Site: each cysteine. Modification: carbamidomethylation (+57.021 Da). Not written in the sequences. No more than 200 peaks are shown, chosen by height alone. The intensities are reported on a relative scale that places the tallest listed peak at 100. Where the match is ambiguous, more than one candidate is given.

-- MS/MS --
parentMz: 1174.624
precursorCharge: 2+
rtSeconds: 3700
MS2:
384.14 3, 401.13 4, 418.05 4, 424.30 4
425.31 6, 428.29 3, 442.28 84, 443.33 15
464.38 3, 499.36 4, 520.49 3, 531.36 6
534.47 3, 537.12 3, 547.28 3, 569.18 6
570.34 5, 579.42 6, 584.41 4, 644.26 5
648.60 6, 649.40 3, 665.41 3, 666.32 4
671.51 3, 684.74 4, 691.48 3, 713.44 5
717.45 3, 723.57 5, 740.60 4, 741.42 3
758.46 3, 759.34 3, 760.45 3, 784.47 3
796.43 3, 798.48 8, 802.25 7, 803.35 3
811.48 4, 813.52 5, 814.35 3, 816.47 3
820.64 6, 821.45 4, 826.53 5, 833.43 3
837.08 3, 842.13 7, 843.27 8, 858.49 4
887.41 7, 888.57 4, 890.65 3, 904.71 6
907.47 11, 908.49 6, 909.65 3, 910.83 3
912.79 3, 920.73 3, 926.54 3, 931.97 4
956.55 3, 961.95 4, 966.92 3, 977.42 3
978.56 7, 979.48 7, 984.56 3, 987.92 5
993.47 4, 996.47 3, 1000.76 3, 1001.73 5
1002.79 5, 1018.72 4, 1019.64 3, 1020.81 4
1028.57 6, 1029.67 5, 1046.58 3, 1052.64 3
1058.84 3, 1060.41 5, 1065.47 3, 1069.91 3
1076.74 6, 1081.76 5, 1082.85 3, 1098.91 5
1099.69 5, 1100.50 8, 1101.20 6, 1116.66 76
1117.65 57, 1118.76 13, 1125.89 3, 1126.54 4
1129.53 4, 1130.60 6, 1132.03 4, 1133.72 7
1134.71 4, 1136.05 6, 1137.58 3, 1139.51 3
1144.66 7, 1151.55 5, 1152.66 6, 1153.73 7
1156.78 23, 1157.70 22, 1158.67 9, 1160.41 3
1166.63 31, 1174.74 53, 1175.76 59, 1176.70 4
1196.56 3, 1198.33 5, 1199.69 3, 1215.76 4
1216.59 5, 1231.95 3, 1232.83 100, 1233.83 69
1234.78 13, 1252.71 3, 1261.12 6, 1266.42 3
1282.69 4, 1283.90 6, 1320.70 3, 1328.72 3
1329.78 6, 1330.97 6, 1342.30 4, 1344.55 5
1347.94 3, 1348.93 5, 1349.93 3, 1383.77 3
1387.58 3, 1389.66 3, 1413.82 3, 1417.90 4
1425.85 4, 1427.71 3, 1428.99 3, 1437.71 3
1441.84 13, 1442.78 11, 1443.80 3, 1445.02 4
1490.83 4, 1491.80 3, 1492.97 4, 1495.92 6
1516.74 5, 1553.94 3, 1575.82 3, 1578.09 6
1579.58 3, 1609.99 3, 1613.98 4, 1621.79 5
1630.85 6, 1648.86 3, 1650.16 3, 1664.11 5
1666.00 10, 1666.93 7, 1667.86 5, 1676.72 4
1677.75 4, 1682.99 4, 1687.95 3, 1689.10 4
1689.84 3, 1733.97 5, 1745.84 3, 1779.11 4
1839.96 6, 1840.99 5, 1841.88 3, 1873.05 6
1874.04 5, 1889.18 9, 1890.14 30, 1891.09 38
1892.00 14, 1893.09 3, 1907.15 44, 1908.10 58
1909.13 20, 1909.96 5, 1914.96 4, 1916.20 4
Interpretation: RVADQLGFNDVLISTGQVYPR (0.99)
Theoretical neutral mass: 2347.2284 Da | Share of listed intensity explained: 39% | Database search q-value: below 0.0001 | Protein match: Adenylosuccinate lyase (L860_00625, A0A9X5LUK2) | Order taken from the database: R1-D4, F8-D10, S14-Q17, V18-R21
Ions assigned: y(11) at 1232.83 | b(4) at 442.28 | b(10) at 1116.66 | y(11) iso1 at 1233.83 | y(17) iso1 at 1908.10 | b(10) iso1 at 1117.65 | y(17) at 1907.15 | b(4) iso1 at 443.33 | b(13) at 1441.84 | y(8) at 907.47 | b(13) iso1 at 1442.78 | y(15) at 1666.00 | y(17)-H2O at 1889.18 | y(15) iso1 at 1666.93 | y(10) at 1133.72 | y(12)-H2O iso1 at 1330.97 | b(4)-NH3 at 425.31 | y(12)-H2O at 1329.78 | y(8) iso1 at 908.49 | b(7)-NH3 at 723.57 | y(16) at 1779.11 | b(4)-H2O at 424.30 | y(10) iso1 at 1134.71 | b(7) at 740.60 | y(4) at 534.47 | b(9)-NH3 at 984.56 | b(12) at 1328.72

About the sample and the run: The material is from Cutibacterium granulosum DSM 20700. Digestion enzyme: trypsin. Recorded with CID fragmentation (instrument: Orbitrap Fusion Lumos). MS2 resolution: low (0.5 m/z tolerance).